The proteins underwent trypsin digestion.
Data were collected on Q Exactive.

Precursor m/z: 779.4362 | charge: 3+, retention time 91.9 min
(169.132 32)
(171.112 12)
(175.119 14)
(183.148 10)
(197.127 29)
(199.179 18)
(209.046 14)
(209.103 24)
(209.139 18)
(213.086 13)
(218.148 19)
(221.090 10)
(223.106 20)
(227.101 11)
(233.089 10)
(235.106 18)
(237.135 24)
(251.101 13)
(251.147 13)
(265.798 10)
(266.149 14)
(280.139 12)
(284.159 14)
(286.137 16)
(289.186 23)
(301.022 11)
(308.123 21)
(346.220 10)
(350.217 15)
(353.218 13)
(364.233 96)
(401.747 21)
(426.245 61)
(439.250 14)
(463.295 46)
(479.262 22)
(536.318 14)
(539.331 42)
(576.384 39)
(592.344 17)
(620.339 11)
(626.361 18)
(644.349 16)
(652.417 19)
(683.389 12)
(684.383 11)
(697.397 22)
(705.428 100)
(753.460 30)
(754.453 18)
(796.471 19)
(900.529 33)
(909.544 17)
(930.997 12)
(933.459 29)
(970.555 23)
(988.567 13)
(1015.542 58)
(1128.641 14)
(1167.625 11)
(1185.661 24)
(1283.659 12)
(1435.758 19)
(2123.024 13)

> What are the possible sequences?
LLHVLEPVSYGLDFTLLHAAK
Confidence: 99%

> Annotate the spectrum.
705.428,b6
364.233,b3
426.245,y4
1015.542,y9
463.295,b4
539.331,y5
576.384,b5
900.529,y8
169.132,int(PV-CO)
753.460,y7
197.127,int(PV)
1185.661,y11
237.135,int(HV)
209.103,int(HA)
289.186,y3
479.262,int(HVLE)
401.747,b7++
308.123,int(SYG)
223.106,int(SY-CO)
218.148,y2
1435.758,y13
652.417,y6
199.179,a2
209.139,int(HV-CO)
286.137,int(GLD)
350.217,int(LHV)
266.149,int(PVS-H2O)
1128.641,y10
284.159,int(PVS)
251.101,int(SY)
251.147,int(LH)
988.567,b9
353.218,b6++
280.139,int(HAA)
171.112,int(GL)
227.101,int(EP)
221.090,int(YG)
346.220,b3-H2O

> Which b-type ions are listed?
b3, b4, b5, b6, b7 and b9.

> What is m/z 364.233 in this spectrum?
m/z 364.233 is assigned as b3, that is, the first 3 residues (LLH), charge 1+.

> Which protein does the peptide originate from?
Putative Universal stress protein (NITMOv2_3828, A0A0K2GHW2), residues 190 to 210.

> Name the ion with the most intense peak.
The m/z 705.428 peak is b6, meaning the first 6 residues (LLHVLE), charge 1+.